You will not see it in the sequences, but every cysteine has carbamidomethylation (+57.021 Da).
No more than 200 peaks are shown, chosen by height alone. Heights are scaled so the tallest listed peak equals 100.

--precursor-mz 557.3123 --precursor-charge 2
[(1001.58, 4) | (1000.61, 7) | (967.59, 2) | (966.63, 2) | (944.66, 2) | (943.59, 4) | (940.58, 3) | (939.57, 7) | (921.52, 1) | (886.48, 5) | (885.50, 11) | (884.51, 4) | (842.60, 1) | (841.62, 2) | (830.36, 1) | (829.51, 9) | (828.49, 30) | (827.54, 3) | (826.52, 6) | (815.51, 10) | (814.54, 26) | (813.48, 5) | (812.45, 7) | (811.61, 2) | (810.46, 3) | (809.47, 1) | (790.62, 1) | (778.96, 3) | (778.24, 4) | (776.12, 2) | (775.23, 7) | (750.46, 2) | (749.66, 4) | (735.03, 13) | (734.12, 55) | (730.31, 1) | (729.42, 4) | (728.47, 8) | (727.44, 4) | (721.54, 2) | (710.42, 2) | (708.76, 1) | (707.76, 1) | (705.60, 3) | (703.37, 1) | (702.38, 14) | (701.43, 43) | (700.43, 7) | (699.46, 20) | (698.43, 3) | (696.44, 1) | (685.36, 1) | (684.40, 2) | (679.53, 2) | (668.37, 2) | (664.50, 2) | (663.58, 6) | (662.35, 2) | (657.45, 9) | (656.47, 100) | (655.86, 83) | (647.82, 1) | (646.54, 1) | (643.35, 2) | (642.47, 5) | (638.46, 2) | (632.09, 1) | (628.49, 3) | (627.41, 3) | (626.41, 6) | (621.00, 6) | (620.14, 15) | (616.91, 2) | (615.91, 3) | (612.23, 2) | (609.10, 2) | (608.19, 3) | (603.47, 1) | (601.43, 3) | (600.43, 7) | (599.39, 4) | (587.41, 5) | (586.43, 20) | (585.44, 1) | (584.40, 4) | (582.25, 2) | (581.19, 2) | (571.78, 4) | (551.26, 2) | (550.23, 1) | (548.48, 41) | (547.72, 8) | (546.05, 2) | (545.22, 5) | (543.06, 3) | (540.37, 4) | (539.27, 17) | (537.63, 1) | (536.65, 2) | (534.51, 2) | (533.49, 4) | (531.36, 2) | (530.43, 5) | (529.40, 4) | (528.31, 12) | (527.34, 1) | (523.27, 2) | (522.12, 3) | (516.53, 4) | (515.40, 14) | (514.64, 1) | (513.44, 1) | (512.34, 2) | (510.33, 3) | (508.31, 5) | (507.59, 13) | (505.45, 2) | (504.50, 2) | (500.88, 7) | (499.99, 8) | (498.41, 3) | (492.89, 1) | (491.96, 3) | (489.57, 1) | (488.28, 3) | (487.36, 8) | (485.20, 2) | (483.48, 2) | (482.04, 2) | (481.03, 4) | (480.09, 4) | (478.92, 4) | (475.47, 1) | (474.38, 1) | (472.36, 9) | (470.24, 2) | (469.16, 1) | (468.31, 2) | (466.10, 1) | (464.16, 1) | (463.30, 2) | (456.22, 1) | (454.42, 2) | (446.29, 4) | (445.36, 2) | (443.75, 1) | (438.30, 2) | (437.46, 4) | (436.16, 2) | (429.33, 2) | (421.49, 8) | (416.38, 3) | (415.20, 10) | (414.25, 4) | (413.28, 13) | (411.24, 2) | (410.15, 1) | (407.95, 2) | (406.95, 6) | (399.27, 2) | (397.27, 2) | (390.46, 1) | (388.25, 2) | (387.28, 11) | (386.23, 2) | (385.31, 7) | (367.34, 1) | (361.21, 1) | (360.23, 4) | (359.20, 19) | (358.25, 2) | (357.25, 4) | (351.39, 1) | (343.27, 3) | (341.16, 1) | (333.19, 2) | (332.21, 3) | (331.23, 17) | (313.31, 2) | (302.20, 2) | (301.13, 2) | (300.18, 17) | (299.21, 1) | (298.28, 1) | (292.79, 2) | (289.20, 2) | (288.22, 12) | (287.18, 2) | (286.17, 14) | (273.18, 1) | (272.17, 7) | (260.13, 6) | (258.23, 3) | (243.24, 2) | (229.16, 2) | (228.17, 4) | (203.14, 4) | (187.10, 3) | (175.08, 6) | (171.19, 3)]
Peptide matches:
- LGELDAQVLR, confident, 99%
Mods: none
Molecular formula: C48H84N14O16
Mass error: -8.0 ppm
Share of listed intensity explained: 28%
Bonds covered: 9 of 9
Protein: Hexosyltransferase (CHLRE_02g119400v5, A0A2K3E3I5)
Taxon: Chlamydomonas reinhardtii
Measured neutral mass: 1112.610 Da
Residues whose order the peaks leave open: none
Interpreted peaks: b2 at 171.19; y1 at 175.08; a3 at 272.17; y2 at 288.22; b3 at 300.18; a4 at 385.31; y3 at 387.28; y3+i at 388.25; b4 at 413.28; b4+i at 414.25; y8²⁺ at 472.36; b5-H2O at 510.33; y4 at 515.40; y4+i at 516.53; b5 at 528.31; b5+i at 529.40; precursor-H2O²⁺ at 548.48; y5 at 586.43; y5+i at 587.41; b6 at 599.39; y6 at 701.43; y6+i at 702.38; b7-NH3 at 710.42; b7 at 727.44; y7 at 814.54; y7+i at 815.51; b8 at 826.52; b8+i at 827.54; b9 at 939.57; b9+i at 940.58; y8 at 943.59; y8+i at 944.66; y9 at 1000.61; y9+i at 1001.58

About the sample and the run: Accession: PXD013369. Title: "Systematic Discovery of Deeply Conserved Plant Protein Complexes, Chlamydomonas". Taxon: Chlamydomonas reinhardtii. Sample details: run type: fraction series; strain: UTEX 2337 (cell wall-less); material: whole cells; extract: nuclear extract (CelLytic PN kit); method: size exclusion fractionation (BioSep-SEC-s4000), Orbitrap Fusion; fraction: 34. Proteins were cut into peptides with trypsin. Fragments were measured at unit resolution, so match them within 0.5 m/z.